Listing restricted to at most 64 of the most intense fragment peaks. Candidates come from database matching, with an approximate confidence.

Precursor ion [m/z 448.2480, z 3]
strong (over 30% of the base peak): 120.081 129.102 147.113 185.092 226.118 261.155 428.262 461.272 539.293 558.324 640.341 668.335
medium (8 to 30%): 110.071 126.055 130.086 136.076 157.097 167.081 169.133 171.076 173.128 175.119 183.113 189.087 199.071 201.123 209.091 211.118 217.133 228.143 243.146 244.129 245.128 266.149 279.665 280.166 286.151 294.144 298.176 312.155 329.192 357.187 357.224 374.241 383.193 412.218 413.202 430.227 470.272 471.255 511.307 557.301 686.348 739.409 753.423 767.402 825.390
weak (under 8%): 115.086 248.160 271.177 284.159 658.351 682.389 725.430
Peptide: ESLAREVPSINK
Assignment confidence: very strong
Mods: none
Molecular formula: C57H99N17O20
Explained intensity: 58%
Observed mass: 1341.722 Da
Residues whose order the peaks leave open: E1-R5
Ion assignments:
y1-H2O 129.102
y1-NH3 130.086
y1 147.113
a2 189.087
b2-H2O 199.071
y2-H2O 243.146
y2-NH3 244.129
y2 261.155
int. VPS-H2O 266.149
y5²⁺ 279.665
int. PSI-H2O 280.166
int. VPS 284.159
int. PSI 298.176
b3-H2O 312.155
int. ARE 357.187
y3 374.241
b4-H2O 383.193
int. PSIN 412.218
int. EVPS 413.202
int. SLAR 428.262
y4 461.272
int. LARE 470.272
b5-H2O 539.293
b5 557.301
y5 558.324
a6 658.351
b6-H2O 668.335
b6 686.348
b7-H2O 767.402

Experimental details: Recorded for this sample: run type: standard. The data were collected using HCD fragmentation. Sample: chemically synthesised peptides.